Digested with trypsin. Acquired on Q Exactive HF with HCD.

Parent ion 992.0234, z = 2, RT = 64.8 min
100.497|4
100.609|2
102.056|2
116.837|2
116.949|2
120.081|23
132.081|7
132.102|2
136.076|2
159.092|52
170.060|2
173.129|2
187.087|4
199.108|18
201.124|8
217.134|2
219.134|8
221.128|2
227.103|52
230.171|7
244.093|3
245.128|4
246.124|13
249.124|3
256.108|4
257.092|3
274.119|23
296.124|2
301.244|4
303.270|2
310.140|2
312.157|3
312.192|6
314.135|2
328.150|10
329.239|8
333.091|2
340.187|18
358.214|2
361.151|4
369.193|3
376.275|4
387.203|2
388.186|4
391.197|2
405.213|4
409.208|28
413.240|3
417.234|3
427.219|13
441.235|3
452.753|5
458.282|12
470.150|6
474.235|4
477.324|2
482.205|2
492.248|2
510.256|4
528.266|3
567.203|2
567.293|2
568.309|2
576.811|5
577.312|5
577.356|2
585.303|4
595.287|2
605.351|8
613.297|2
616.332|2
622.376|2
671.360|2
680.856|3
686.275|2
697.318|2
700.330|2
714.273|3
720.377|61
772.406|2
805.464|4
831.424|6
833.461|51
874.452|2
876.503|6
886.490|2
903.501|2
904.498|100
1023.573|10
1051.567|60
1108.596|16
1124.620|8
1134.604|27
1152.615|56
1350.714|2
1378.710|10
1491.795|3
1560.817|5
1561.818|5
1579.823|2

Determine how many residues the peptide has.
Peptide length = 15 residues.

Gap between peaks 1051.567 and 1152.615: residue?
Subtraction gives 101.048, which matches the residue mass of threonine (T) (101.048).

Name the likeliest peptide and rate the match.
[TMT6plex]-VEFDLAFTPEISWSL, probability 0.99

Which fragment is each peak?
132.10: y1, 219.13: y2, 405.21: y3, 492.25: y4, 831.42: y7, 329.24: b1, 458.28: b2, 605.35: b3, 720.38: b4, 833.46: b5, 904.50: b6, 1051.57: b7, 1152.62: b8, 1378.71: b10, 1491.80: b11, 201.12: y2-H2O, 387.20: y3-H2O, 474.24: y4-H2O, 886.49: b6-H2O, 1134.60: b8-H2O, 1560.82: b12-H2O, 301.24: a1, 577.36: a3, 805.46: a5, 876.50: a6, 1023.57: a7, 1124.62: a8, 1350.71: a10, 199.11: int(TP), 221.13: int(FT-CO), 227.10: int(PE), 246.12: int(SW-CO), 249.12: int(FT), 256.11: int(SW-H2O), 274.12: int(SW), 310.14: int(TPE-H2O), 328.15: int(TPE), 340.19: int(PEI), 361.15: int(SWS), 427.22: int(PEIS), 441.24: int(TPEI), 613.30: int(PEISW), 700.33: int(PEISWS), 102.06: imm(E), 120.08: imm(F), 159.09: imm(W), 230.17: whole tag, 1561.82: b12-H2O 13C

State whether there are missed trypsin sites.
No.

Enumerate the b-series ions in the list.
b1, b2, b3, b4, b5, b6, b7, b8, b10 and b11.

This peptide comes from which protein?
Murinoglobulin-1 (Mug1, P28665), residues 693 to 707.